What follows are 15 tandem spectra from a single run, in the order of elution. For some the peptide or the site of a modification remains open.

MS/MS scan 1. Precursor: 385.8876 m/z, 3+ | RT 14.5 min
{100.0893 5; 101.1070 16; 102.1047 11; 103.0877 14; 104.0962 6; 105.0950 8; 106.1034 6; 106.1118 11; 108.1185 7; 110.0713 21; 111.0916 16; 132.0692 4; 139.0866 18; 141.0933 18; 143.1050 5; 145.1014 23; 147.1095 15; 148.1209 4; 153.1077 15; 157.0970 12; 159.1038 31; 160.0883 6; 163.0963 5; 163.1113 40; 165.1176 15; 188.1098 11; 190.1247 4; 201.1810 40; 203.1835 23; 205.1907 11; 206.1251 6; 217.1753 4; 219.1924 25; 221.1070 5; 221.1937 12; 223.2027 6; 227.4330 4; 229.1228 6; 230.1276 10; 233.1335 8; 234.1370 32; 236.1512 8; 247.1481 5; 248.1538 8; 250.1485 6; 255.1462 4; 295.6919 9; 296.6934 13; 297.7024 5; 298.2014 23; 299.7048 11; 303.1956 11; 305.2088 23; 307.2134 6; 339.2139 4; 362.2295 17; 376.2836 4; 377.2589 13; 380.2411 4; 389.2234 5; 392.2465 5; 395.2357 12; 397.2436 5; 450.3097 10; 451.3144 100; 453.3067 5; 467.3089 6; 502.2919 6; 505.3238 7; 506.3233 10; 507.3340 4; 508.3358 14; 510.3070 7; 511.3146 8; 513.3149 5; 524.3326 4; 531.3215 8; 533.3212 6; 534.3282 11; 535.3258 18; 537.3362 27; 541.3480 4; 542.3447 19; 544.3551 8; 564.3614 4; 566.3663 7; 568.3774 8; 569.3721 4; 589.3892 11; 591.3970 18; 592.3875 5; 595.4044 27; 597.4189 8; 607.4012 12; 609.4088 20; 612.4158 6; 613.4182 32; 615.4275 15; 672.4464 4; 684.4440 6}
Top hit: not identified
Observed mass: 1154.641 Da

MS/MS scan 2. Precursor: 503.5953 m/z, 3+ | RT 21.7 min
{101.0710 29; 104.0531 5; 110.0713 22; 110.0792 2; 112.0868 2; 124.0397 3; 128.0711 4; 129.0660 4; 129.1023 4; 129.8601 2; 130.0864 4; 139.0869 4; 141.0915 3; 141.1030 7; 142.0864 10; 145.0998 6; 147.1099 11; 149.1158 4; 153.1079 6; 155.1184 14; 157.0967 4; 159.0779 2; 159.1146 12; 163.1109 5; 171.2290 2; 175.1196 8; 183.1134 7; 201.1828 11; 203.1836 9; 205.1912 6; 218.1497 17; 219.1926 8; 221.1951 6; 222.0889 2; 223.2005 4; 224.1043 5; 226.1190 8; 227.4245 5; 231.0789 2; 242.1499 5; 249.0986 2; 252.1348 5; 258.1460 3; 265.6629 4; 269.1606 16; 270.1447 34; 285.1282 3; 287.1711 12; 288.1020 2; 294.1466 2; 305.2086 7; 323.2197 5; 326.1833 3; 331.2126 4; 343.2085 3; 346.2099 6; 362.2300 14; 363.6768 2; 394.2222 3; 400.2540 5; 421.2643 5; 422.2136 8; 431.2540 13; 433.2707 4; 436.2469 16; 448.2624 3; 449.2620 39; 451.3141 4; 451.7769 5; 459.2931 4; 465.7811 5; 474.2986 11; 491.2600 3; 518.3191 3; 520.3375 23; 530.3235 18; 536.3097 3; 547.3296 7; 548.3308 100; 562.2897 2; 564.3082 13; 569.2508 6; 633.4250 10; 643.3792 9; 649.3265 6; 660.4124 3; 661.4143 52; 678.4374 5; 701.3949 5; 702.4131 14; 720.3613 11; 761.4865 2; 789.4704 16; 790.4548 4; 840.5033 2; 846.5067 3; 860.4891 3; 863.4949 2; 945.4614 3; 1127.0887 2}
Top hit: [iTRAQ8plex]-MQPQASATSQR [70%]
Observed mass: 1507.764 Da
Peak assignments: 175.1196 [y1], 491.2600 [y4], 562.2897 [y5], 649.3265 [y6], 720.3613 [y7], 945.4614 [y9], 436.2469 [b1], 564.3082 [b2], 536.3097 [a2], 101.0710 [Q immonium], 104.0531 [M immonium], 112.0868 [R-NH3 immonium], 305.2086 [whole tag]

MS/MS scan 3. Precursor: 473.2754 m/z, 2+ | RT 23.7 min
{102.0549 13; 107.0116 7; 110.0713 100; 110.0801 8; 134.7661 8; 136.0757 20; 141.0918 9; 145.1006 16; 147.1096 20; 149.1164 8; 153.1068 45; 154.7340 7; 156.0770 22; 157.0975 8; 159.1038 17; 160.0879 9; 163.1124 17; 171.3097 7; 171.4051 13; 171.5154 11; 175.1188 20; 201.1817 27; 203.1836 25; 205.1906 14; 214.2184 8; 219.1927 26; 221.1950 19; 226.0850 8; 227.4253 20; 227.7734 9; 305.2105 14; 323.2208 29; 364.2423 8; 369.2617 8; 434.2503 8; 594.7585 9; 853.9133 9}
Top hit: unassigned
Observed mass: 944.536 Da

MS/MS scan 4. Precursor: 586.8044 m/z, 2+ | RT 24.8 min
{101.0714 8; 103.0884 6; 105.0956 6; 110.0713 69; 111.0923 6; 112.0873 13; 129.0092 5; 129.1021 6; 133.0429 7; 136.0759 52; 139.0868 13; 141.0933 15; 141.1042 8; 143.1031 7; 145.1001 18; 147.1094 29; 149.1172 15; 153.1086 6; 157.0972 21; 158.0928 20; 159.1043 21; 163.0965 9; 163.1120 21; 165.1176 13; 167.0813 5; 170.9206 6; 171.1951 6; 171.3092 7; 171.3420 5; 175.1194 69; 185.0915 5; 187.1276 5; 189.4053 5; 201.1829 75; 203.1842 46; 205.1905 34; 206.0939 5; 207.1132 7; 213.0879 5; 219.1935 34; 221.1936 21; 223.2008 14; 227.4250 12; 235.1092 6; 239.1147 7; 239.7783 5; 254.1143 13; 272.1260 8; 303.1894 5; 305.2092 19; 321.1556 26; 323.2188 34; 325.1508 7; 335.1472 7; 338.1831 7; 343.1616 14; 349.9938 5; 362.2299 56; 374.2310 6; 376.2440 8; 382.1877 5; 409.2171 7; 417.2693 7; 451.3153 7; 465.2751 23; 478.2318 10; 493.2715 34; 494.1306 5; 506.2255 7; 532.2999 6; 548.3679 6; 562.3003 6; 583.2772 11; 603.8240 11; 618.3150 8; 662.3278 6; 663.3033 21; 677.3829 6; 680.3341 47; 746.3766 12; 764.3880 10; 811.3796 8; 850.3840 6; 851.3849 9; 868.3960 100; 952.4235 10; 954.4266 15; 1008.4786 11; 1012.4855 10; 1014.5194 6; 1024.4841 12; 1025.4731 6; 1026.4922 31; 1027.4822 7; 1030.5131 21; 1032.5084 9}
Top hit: [iTRAQ8plex]-GMPSSAYR [80%]
Observed mass: 1171.594 Da
Peak assignments: 175.1194 [y1], 338.1831 [y2], 409.2171 [y3], 583.2772 [y5], 680.3341 [y6], 811.3796 [y7], 362.2299 [b1], 493.2715 [b2], 764.3880 [b5], 158.0928 [y1-NH3], 321.1556 [y2-NH3], 478.2318 [y4-H2O], 662.3278 [y6-H2O], 663.3033 [y6-NH3], 746.3766 [b5-H2O], 465.2751 [a2], 343.1616 [PSSA internal], 506.2255 [PSSAY internal], 112.0873 [R-NH3 immonium], 136.0759 [Y immonium], 305.2092 [whole tag]

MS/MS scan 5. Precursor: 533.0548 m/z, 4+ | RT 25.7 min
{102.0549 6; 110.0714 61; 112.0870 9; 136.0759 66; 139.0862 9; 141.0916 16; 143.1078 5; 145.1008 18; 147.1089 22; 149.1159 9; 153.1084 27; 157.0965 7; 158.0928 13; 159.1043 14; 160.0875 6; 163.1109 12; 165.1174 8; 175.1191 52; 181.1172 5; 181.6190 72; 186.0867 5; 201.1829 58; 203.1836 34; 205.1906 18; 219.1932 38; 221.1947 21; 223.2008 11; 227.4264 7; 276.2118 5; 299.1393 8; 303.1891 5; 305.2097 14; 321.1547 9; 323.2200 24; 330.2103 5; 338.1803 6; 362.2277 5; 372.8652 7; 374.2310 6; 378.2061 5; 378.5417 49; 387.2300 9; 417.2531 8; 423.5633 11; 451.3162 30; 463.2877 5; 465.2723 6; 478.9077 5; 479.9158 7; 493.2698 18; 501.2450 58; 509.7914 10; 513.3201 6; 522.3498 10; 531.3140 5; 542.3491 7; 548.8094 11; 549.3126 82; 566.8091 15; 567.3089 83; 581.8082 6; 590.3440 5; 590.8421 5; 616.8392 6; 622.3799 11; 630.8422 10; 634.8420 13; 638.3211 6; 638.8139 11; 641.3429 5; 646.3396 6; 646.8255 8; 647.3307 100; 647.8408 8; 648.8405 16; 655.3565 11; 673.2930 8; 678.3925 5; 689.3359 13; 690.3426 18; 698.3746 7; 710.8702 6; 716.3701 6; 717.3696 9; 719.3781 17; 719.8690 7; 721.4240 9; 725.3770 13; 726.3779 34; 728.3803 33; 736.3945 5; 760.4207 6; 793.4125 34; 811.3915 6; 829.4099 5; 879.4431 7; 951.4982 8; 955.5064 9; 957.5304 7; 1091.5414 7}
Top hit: no peptide assigned
Observed mass: 2128.190 Da

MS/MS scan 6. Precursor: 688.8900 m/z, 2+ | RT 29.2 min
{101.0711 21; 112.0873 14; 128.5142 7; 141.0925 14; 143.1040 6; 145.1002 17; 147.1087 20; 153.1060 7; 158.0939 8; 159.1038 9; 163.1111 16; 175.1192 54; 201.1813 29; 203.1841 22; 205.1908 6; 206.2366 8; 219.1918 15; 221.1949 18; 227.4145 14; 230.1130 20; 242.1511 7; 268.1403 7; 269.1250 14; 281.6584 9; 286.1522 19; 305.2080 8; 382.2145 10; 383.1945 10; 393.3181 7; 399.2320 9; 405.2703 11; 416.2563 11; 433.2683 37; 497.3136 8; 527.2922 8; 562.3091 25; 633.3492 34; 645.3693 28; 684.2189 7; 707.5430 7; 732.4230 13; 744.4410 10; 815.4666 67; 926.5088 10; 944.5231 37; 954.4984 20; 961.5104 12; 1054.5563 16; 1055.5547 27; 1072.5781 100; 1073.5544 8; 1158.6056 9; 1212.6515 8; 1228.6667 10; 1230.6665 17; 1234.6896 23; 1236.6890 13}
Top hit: [iTRAQ8plex]-QEAVTQLQR [90%]
Error: -5.2 ppm
Observed mass: 1375.765 Da
Peak assignments: 175.1192 [y1], 416.2563 [y3], 645.3693 [y5], 744.4410 [y6], 815.4666 [y7], 944.5231 [y8], 433.2683 [b1], 562.3091 [b2], 633.3492 [b3], 732.4230 [b4], 961.5104 [b6], 158.0939 [y1-NH3], 286.1522 [y2-NH3], 399.2320 [y3-NH3], 527.2922 [y4-NH3], 926.5088 [y8-H2O], 405.2703 [a1], 101.0711 [Q immonium], 112.0873 [R-NH3 immonium]

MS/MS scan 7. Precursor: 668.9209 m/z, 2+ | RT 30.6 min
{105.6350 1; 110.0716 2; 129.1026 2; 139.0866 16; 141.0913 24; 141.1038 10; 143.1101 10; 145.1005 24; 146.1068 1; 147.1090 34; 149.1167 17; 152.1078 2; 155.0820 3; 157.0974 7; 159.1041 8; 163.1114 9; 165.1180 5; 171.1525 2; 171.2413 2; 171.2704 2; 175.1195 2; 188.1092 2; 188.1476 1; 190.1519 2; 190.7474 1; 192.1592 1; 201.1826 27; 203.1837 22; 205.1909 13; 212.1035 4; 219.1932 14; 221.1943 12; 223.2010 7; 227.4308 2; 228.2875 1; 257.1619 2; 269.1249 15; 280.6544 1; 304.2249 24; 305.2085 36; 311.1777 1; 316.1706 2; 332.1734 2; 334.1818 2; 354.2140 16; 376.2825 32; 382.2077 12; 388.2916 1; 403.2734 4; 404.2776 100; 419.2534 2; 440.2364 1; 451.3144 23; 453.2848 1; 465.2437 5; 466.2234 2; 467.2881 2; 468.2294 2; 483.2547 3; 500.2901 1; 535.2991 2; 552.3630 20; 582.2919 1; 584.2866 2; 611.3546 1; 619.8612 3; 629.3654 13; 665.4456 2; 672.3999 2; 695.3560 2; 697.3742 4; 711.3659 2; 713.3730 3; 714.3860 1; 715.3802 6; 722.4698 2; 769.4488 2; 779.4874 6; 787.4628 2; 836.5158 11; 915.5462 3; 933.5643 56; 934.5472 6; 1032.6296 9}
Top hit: [iTRAQ8plex]-VPGGGITK[iTRAQ8plex] [98%]
Error: -4.7 ppm
Observed mass: 1335.827 Da
Peak assignments: 451.3144 [y1], 552.3630 [y2], 665.4456 [y3], 722.4698 [y4], 779.4874 [y5], 836.5158 [y6], 933.5643 [y7], 467.2881 [y7 2+], 404.2776 [b1], 672.3999 [b5], 915.5462 [y7-H2O], 376.2825 [a1], 212.1035 [PGG internal], 269.1249 [PGGG internal], 382.2077 [PGGGI internal], 483.2547 [PGGGIT internal]

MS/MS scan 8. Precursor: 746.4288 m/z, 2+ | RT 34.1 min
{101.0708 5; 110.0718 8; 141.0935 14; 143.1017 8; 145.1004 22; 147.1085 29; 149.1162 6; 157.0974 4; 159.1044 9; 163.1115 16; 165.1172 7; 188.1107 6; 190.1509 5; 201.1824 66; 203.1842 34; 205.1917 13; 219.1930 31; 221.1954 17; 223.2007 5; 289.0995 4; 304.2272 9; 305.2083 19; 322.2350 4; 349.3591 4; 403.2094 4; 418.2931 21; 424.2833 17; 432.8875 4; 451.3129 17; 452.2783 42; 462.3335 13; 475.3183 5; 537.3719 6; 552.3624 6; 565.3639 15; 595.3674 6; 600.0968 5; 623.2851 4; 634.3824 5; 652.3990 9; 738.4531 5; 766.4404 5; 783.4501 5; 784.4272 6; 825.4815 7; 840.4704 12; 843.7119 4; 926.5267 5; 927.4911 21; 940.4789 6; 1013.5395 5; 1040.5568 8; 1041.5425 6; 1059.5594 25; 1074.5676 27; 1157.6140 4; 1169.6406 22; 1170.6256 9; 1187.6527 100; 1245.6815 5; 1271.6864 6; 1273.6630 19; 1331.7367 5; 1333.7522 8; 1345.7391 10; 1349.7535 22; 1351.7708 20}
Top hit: [iTRAQ8plex]-FLSC[Carbamidomethyl]QTK[iTRAQ8plex] [65%]
Observed mass: 1490.843 Da
Peak assignments: 451.3129 [y1], 552.3624 [y2], 840.4704 [y4], 927.4911 [y5], 1040.5568 [y6], 452.2783 [b1], 565.3639 [b2], 652.3990 [b3], 940.4789 [b5], 1041.5425 [b6], 634.3824 [b3-H2O], 424.2833 [a1], 537.3719 [a2], 1013.5395 [a6], 101.0708 [Q immonium]

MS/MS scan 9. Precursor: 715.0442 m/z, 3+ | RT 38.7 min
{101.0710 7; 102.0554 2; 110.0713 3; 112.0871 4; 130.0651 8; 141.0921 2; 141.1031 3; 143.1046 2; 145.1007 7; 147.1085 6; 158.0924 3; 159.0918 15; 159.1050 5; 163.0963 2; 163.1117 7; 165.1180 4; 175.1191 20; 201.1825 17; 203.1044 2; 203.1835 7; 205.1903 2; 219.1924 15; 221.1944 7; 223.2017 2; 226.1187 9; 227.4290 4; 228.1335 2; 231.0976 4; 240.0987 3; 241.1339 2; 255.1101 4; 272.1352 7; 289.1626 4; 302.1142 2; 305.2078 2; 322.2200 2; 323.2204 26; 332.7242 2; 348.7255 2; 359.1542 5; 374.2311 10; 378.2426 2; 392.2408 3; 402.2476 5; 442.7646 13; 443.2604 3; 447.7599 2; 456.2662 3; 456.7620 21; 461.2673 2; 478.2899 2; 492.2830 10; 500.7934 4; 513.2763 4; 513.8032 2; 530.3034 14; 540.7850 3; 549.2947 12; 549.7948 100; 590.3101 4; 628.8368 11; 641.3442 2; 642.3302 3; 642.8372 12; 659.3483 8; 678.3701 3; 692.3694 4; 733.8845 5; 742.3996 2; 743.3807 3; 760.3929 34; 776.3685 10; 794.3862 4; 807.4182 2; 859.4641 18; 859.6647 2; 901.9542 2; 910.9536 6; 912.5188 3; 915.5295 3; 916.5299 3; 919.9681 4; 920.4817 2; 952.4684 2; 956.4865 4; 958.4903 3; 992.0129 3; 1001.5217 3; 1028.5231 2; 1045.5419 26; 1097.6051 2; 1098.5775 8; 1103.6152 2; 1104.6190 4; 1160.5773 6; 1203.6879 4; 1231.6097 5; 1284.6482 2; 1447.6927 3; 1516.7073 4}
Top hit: no peptide assigned
Observed mass: 2142.111 Da

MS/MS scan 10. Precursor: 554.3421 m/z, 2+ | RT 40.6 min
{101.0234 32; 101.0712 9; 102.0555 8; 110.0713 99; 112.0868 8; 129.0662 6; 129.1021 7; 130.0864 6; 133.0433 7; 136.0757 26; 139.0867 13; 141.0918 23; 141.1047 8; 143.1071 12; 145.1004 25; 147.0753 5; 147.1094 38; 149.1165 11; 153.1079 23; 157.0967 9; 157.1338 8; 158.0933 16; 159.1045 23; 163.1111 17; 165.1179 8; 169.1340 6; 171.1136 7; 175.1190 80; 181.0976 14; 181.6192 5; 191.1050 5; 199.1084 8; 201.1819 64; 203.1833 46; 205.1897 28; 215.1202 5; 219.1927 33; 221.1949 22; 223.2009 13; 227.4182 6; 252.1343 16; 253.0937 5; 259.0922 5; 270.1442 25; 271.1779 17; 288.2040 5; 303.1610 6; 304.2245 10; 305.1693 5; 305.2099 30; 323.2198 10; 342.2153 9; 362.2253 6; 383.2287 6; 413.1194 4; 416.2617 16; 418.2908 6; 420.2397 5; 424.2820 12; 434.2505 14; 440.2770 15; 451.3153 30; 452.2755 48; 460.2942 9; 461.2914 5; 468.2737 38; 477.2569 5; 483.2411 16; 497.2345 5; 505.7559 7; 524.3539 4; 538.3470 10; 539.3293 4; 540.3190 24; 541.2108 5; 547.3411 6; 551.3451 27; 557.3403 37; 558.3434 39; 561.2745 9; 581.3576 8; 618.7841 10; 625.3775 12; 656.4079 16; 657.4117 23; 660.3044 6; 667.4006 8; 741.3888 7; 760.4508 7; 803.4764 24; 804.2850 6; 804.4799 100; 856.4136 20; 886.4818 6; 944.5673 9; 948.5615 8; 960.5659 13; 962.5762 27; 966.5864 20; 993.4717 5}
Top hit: [iTRAQ8plex]-FVPTALR [65%]
Observed mass: 1106.670 Da
Peak assignments: 175.1190 [y1], 288.2040 [y2], 460.2942 [y4], 557.3403 [y5], 656.4079 [y6], 452.2755 [b1], 551.3451 [b2], 158.0933 [y1-NH3], 271.1779 [y2-NH3], 342.2153 [y3-NH3], 539.3293 [y5-H2O], 540.3190 [y5-NH3], 424.2820 [a1], 112.0868 [R-NH3 immonium], 305.2099 [whole tag]

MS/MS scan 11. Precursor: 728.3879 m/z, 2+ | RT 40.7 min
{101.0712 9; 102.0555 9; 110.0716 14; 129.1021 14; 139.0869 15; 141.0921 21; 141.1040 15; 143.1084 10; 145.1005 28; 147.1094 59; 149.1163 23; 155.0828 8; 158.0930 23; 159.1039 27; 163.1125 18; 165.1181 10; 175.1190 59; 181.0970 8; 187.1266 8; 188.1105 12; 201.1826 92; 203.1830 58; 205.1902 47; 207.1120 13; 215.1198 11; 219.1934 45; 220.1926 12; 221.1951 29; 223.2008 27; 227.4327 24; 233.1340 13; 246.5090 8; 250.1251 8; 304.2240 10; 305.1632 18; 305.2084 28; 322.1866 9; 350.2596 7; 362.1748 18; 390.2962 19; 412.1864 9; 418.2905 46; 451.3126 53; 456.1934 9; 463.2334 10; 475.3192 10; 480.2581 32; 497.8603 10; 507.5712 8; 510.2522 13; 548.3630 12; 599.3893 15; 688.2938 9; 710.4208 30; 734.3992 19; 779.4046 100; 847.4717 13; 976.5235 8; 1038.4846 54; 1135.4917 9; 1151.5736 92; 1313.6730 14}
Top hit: [iTRAQ8plex]-LGSDGLEASFR [95%]
Error: -4.1 ppm
Observed mass: 1454.761 Da
Peak assignments: 175.1190 [y1], 322.1866 [y2], 480.2581 [y4], 779.4046 [y7], 1038.4846 [y10], 418.2905 [b1], 475.3192 [b2], 734.3992 [b5], 847.4717 [b6], 976.5235 [b7], 158.0930 [y1-NH3], 305.1632 [y2-NH3], 463.2334 [y4-NH3], 390.2962 [a1], 102.0555 [E immonium]

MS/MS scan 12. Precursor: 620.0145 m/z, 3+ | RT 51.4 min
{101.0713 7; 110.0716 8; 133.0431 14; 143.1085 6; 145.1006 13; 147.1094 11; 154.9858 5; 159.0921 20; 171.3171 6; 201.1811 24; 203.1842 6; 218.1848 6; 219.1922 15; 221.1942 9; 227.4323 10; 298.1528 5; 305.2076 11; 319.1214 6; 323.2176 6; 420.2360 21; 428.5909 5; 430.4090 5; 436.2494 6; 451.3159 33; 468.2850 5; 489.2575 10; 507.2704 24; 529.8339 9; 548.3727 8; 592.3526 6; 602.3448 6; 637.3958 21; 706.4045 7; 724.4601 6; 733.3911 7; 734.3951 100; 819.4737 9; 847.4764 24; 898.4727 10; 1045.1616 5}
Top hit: [iTRAQ8plex]-DSLNILTC[Carbamidomethyl]WK[iTRAQ8plex] [98%]
Error: -3.4 ppm
Observed mass: 1857.022 Da
Peak assignments: 451.3159 [y1], 637.3958 [y2], 898.4727 [y4], 420.2360 [b1], 507.2704 [b2], 734.3951 [b4], 847.4764 [b5], 489.2575 [b2-H2O], 602.3448 [b3-H2O], 592.3526 [a3], 706.4045 [a4], 133.0431 [C(cam) immonium], 159.0921 [W immonium]

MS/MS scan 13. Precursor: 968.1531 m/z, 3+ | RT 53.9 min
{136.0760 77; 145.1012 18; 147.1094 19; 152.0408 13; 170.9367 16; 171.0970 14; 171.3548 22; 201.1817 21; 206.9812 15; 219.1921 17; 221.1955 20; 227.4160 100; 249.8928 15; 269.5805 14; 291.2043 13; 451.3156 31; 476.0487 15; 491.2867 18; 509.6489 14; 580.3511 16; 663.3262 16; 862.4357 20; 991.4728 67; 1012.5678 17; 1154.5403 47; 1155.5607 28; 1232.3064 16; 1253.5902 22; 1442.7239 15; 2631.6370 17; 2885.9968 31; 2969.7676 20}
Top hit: unassigned
Observed mass: 2901.437 Da

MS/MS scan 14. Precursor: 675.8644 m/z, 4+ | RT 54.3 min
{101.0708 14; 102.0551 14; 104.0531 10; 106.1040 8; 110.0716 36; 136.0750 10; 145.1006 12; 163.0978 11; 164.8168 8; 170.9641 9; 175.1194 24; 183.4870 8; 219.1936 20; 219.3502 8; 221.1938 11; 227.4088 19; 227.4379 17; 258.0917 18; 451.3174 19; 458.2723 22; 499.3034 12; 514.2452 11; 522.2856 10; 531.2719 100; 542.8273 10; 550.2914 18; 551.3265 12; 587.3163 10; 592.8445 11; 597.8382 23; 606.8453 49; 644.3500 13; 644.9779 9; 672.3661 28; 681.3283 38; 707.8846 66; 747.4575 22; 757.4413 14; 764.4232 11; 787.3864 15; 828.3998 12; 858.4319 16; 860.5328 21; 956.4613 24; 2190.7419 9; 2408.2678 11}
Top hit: [iTRAQ8plex]-EVTLIHSQMALADTELLPC[Carbamidomethyl]VR [99%]
Error: -0.3 ppm
Observed mass: 2699.428 Da
Peak assignments: 175.1194 [y1], 531.2719 [y4], 644.3500 [y5], 757.4413 [y6], 747.4575 [b4], 860.5328 [b5], 499.3034 [b6 2+], 542.8273 [b7 2+], 606.8453 [b8 2+], 672.3661 [b9 2+], 707.8846 [b10 2+], 764.4232 [b11 2+], 514.2452 [y4-NH3], 597.8382 [b8-H2O 2+], 258.0917 [PC[Carbamidomethyl] internal], 101.0708 [Q immonium], 102.0551 [E immonium], 104.0531 [M immonium], 110.0716 [H immonium]

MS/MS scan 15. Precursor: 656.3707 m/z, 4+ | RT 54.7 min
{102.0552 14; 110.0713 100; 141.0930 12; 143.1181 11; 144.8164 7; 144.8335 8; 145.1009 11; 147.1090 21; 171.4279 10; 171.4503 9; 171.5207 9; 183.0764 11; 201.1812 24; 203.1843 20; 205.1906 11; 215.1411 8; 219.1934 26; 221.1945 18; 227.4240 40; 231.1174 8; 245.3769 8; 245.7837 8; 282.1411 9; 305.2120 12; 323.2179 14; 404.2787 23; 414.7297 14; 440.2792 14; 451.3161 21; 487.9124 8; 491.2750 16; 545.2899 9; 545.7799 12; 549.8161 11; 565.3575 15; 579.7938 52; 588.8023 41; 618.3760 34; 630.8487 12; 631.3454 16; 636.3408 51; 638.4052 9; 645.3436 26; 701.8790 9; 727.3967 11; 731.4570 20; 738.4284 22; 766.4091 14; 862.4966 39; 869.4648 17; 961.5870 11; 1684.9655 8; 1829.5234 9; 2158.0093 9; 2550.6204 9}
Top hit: [iTRAQ8plex]-ADVHTFNSLIEATALVANK[iTRAQ8plex] [99%]
Error: -3.9 ppm
Observed mass: 2621.454 Da
Peak assignments: 451.3161 [y1], 565.3575 [y2], 491.2750 [b2], 727.3967 [b4], 414.7297 [b5 2+], 545.2899 [b7 2+], 588.8023 [b8 2+], 645.3436 [b9 2+], 701.8790 [b10 2+], 766.4091 [b11 2+], 579.7938 [b8-H2O 2+], 636.3408 [b9-H2O 2+], 102.0552 [E immonium], 110.0713 [H immonium], 305.2120 [whole tag]

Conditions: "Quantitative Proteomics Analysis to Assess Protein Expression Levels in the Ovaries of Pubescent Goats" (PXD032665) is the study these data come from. The sample was taken from Capra hircus. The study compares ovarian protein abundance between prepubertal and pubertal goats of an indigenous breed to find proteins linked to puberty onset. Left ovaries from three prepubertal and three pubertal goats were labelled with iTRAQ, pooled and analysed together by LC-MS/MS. Peptides were produced with trypsin as the protease. Mass spectrometer used: Q Exactive HF.